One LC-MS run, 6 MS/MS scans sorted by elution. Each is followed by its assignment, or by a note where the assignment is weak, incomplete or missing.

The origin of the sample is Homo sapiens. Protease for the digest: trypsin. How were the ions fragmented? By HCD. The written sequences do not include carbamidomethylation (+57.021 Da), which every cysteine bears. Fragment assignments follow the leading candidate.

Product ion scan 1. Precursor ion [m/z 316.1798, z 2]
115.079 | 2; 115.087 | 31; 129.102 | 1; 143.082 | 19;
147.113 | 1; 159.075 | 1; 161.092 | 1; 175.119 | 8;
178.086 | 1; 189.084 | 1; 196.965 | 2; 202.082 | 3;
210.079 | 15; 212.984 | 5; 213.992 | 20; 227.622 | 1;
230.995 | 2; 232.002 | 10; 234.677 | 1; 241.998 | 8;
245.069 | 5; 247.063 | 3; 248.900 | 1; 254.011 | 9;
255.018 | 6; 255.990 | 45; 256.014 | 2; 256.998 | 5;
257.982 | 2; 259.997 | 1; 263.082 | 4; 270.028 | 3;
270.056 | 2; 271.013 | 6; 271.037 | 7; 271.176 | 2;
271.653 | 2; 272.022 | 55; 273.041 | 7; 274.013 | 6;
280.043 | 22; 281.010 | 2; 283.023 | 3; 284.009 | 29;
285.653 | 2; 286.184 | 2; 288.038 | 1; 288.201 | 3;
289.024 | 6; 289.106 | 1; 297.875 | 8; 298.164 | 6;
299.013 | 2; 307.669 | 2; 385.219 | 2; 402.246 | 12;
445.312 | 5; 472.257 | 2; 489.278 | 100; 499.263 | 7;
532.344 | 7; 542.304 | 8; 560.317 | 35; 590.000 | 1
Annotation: y4 (489.278), y5 (560.317), a2 (115.087), b2 (143.082), y3 (402.246), y1 (175.119), y5-H2O (542.304), y2 (288.201), y5-H2O++ (271.653), y2-NH3 (271.176), y3-NH3 (385.219), prec-NH3++ (307.669)
Match: AASNLR (confident)

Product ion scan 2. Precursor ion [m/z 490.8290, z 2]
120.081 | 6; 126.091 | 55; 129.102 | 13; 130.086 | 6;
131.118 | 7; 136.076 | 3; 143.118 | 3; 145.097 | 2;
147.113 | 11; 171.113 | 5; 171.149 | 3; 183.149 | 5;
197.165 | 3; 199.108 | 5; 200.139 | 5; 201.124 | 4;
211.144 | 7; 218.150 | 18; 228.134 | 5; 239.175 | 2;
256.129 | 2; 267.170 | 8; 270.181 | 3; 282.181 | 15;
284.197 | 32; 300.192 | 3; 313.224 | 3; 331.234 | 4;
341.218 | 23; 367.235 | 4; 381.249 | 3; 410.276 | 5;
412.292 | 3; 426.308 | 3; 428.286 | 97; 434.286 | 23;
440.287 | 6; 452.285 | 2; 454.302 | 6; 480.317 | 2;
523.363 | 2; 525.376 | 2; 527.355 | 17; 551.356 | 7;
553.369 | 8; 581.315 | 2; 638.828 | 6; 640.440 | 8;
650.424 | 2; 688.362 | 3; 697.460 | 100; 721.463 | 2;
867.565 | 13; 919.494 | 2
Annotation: y7 (697.460), y4 (428.286), b2 (284.197), b3 (341.218), y2 (218.150), y5 (527.355), int(PLA) (282.181), y1-H2O (129.102), y1 (147.113), b2-NH3 (267.170), b5 (553.369), y6 (640.440), int(PL) (211.144), b4 (454.302), y1-NH3 (130.086), y2-H2O (200.139), int(PL-CO) (183.149), y4-H2O (410.276), int(GI) (171.113), y2-NH3 (201.124), int(GIVP) (367.235), y3 (331.234), int(GIV) (270.181), a3 (313.224), a4 (426.308), int(VPLA) (381.249), int(GI-CO) (143.118), b6 (650.424), a5 (525.376)
Match: (ac)-LKGIVPLAK (leaning); LK(ac)GIVPLAK (doubtful)

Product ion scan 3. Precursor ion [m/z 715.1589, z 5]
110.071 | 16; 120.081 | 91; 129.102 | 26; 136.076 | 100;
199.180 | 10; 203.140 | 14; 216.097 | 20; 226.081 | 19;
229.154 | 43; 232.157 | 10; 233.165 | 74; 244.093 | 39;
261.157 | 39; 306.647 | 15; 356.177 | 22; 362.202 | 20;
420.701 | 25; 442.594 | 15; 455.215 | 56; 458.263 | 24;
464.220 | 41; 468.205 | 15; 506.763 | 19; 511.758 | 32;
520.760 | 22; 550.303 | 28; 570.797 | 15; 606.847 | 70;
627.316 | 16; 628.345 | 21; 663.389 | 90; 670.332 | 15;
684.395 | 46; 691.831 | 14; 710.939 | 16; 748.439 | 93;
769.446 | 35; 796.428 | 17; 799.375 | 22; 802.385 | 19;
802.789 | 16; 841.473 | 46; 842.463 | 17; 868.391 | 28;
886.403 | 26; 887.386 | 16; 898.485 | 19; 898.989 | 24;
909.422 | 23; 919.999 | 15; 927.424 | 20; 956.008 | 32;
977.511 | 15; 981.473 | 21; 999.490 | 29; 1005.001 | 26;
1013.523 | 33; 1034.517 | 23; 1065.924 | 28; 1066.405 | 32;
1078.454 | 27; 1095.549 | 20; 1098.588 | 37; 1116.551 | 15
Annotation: imm. Y (136.076), y13++ (748.439), imm. F (120.081), y11++ (663.389), y10++ (606.847), y15++ (841.473), y2 (261.157), int(NE) (244.093), y18++ (1013.523), y17++ (956.008), y9++ (550.303), y1-H2O (129.102), y18-NH3++ (1005.001), y4-NH3 (458.263), y16++ 13C (898.989), y3 (362.202), int(TN) (216.097), int(NE-H2O) (226.081), y16++ (898.485), y7 (796.428), imm. H (110.071), y11+++ (442.594)
Match: (ac)-FAHTNVESLVNEYDDNGEGIILFRPSHLTNK (fairly confident)

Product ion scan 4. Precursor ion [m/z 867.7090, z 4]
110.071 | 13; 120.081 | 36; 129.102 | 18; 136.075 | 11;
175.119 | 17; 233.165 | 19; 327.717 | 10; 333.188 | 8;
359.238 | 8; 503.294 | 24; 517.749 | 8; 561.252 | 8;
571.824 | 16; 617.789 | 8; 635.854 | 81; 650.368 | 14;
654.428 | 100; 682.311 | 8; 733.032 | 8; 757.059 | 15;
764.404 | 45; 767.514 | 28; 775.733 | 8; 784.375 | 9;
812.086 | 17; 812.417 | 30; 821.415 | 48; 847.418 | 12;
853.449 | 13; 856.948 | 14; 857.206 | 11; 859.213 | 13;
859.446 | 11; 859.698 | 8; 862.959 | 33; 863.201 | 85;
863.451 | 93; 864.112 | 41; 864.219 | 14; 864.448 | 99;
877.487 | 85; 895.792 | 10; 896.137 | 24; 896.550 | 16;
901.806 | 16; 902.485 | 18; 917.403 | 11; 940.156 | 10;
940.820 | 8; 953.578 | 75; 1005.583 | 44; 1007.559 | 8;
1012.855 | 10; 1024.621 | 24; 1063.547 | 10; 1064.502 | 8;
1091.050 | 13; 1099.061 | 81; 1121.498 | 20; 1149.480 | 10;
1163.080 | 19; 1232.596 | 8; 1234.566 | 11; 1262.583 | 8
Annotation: b22+++ 13C (864.448), prec-NH3++++ 13C (863.451), prec-NH3++++ (863.201), y8 (877.487), b18++ (1099.061), y12++ (635.854), b21+++ (821.415), y7 (764.404), y9 (1005.583), b22+++ (864.112), imm. F (120.081), prec-H2O++++ (862.959), y5 (503.294), b20++ (1163.080), y1 (175.119), b23+++ (901.806), y10++ (571.824), imm. H (110.071), b14++ (847.418), imm. Y (136.075), b8++ (517.749), b20+++ (775.733), y3 (333.188)
Match: GSNYWRNRVMMVAKKFLDAGHKLNFAVASR via the M+1 peak (fairly confident)

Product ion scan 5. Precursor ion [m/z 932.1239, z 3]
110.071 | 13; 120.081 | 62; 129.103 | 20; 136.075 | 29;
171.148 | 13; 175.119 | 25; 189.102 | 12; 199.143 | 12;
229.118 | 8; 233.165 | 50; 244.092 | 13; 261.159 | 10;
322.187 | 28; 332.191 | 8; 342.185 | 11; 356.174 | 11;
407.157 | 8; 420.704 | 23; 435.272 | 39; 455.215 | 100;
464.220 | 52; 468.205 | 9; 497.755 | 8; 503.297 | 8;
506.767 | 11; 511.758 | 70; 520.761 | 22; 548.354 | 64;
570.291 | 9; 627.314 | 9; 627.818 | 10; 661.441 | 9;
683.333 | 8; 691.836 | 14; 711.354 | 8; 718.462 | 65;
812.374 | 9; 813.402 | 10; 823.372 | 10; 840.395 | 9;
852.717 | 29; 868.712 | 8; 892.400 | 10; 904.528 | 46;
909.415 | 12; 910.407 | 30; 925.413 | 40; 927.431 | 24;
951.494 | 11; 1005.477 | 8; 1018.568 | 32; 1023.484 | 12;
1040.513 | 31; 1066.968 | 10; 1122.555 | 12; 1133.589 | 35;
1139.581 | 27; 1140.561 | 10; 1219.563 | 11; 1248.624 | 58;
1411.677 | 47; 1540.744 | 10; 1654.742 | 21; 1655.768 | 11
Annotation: y6 (718.462), y4 (548.354), imm. F (120.081), y11 (1248.624), int(LF-CO) (233.165), y12 (1411.677), y8 (904.528), y3 (435.272), y10 (1133.589), y9 (1018.568), b8-H2O (910.407), imm. Y (136.075), y2 (322.187), y1 (175.119), y14 (1654.742), int(NE) (244.092), imm. H (110.071), b10-H2O (1122.555), b9-H2O (1023.484), int(LF) (261.159), y13 (1540.744), b11++ (627.818), b7-H2O (823.372), b10 (1140.561), y5 (661.441), int(NEY) (407.157), int(VE) (229.118), b12-H2O++ (683.333)
Match: (ac)-FAHTNVESLVNEYDDNGEGIILFR (fairly confident)

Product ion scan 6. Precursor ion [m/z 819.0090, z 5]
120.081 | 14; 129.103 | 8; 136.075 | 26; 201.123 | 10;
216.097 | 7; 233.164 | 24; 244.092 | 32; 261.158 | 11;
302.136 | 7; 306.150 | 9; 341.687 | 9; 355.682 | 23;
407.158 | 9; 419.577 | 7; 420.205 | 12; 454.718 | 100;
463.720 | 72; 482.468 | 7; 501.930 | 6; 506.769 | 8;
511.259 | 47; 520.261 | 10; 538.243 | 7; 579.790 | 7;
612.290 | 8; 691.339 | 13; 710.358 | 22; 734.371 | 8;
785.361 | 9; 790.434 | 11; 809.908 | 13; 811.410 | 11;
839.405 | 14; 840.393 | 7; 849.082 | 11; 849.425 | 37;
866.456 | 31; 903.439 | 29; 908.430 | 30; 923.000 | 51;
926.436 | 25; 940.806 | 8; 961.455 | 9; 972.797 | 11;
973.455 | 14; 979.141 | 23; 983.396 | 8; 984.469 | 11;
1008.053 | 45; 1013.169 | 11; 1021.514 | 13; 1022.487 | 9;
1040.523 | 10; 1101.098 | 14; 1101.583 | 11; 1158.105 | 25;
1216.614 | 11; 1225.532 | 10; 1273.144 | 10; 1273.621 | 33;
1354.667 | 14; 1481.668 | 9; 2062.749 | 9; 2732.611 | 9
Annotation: y15++ (923.000), y17++ (1008.053), int(GEG) (244.092), y14++ (866.456), y23+++ (903.439), imm. Y (136.075), y20++ (1158.105), imm. F (120.081), y19++ (1101.098), y23++ (1354.667), y13++ (809.908), y22+++ (849.082), y25+++ (984.469), y22++ (1273.144), y1-H2O (129.103), y4 (538.243)
Match: (ac)-FAHTNVESLVNEYDDNGEGIILFRPSHLTNKFEDK (fairly confident)